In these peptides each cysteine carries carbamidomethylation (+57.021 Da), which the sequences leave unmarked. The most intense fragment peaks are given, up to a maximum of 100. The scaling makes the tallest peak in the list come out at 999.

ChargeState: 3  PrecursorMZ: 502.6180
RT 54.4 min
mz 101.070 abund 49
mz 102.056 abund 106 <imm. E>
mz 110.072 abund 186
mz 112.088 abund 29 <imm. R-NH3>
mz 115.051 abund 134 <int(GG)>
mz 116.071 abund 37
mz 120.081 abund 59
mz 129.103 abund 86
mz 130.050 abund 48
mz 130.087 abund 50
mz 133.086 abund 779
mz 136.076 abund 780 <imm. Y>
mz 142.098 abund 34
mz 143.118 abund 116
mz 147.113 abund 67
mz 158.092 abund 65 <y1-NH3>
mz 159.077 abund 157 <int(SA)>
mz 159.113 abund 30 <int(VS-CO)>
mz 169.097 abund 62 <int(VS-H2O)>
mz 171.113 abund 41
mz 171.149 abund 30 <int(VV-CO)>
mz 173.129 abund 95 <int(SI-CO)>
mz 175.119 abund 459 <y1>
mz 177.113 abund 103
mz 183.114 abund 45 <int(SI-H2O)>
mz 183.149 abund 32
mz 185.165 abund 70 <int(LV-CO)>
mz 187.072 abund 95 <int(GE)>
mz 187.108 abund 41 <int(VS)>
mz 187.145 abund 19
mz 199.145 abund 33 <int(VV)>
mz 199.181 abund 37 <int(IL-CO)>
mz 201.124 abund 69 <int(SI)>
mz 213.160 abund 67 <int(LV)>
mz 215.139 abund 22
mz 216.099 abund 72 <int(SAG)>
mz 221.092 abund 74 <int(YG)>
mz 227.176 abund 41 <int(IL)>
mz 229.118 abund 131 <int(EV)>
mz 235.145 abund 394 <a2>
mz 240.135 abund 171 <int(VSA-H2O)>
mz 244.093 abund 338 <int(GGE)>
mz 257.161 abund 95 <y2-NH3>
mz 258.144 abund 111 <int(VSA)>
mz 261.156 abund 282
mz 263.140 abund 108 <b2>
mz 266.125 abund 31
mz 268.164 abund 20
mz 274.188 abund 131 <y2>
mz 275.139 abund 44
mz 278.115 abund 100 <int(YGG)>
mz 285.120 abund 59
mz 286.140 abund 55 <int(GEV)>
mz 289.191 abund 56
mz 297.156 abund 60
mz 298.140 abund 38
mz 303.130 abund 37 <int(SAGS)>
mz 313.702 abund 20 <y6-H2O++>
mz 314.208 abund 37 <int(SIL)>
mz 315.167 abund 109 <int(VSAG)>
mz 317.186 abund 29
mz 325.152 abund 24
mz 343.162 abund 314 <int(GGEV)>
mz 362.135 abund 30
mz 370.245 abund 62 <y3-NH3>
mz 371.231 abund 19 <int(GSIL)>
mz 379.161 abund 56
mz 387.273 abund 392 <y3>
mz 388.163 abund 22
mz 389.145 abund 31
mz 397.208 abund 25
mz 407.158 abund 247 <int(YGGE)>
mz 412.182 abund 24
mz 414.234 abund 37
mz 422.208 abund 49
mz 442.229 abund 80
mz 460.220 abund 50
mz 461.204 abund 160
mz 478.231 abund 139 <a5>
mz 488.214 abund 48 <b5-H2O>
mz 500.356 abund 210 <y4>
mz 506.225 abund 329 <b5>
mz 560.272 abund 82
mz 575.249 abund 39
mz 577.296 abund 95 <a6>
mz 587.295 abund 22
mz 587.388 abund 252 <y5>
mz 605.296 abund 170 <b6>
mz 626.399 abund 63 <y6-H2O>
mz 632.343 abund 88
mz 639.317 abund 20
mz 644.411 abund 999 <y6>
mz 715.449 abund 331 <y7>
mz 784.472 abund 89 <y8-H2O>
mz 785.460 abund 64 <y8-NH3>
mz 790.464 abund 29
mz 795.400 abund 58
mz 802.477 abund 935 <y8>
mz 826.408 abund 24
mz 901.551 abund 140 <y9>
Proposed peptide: VYGGEVVSAGSILVR, probability 99%
Modifications: none
Formula: C67H112N18O21
Theoretical neutral mass: 1504.8249 Da
Mass error: +4.8 ppm
Backbone bonds with an ion: 11 of 14
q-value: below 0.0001
Precursor neutral mass: 1504.832 Da

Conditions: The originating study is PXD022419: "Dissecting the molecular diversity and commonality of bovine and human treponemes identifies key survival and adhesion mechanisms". Sample conditions: material: cell pellet. Peptides were generated by digestion with trypsin. Acquisition was done on Q Exactive.